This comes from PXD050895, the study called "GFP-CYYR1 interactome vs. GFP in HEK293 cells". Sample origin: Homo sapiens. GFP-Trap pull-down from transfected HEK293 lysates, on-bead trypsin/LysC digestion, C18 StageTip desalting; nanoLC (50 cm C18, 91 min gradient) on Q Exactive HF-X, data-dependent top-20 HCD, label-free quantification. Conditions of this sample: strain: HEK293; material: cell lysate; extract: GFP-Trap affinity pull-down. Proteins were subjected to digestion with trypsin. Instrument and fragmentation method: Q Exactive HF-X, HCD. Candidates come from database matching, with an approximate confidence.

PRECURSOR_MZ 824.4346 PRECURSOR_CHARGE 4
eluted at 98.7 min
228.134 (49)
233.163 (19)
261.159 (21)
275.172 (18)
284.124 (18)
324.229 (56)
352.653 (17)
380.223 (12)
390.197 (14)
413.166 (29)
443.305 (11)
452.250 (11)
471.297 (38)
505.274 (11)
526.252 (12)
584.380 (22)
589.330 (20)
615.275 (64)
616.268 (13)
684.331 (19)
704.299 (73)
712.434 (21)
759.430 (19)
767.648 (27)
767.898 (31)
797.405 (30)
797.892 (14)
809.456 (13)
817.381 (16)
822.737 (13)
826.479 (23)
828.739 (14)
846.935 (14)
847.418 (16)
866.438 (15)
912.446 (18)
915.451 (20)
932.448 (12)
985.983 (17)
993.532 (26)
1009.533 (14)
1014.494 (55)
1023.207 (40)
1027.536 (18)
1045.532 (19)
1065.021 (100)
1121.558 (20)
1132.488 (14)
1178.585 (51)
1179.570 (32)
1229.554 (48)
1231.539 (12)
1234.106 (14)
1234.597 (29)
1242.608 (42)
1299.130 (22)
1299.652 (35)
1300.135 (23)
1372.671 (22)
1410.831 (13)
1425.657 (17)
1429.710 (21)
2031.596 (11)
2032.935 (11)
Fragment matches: 275.172 y3 | 390.197 y4 | 589.330 y6 | 759.430 y8 | 380.223 y8++ | 797.405 y15++ | 846.935 y16++ | 912.446 y17++ | 985.983 y18++ | 1014.494 y19++ | 1065.021 y20++ | 1121.558 y21++ | 1178.585 y22++ | 1242.608 y23++ | 828.739 y23+++ | 1299.130 y24++ | 866.438 y24+++ | 1372.671 y25++ | 915.451 y25+++ | 1023.207 y28+++ | 767.648 y28++++ | 228.134 b2 | 1234.597 y12-NH3 | 1234.106 y23-NH3++ | 233.163 internal LF-CO | 261.159 internal LF | 324.229 internal IPL | 471.297 internal PLLF | 584.380 internal PLLFL | 712.434 internal PLLFLQ | 767.898 y28++++ M+1
Best hit: NIPLLFLQNITGFMVGREYEAEGIAKDGAK
Estimated confidence: 0.99
Modified residues: none; Formula: C149H236N38O44S; Error: -0.8 ppm; Bonds covered: 16 of 29; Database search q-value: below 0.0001; Source protein: Methylcrotonoyl-CoA carboxylase beta chain, mitochondrial (MCCC2, Q9HCC0); Position in protein: 395-424; Taxon: Homo sapiens; Stretches of unproven order: N1-I2, P3-L5, G16-E22, G23-I24, A25-K26, G28-K30
Probably co-isolated: TFPPDLNFLPVPGEELPEECAR/3 at m/z 824.07, with 704.299 y6 | 817.381 y7 | 932.448 b8 | 1045.532 b9 | 1132.488 y10 | 1425.657 y13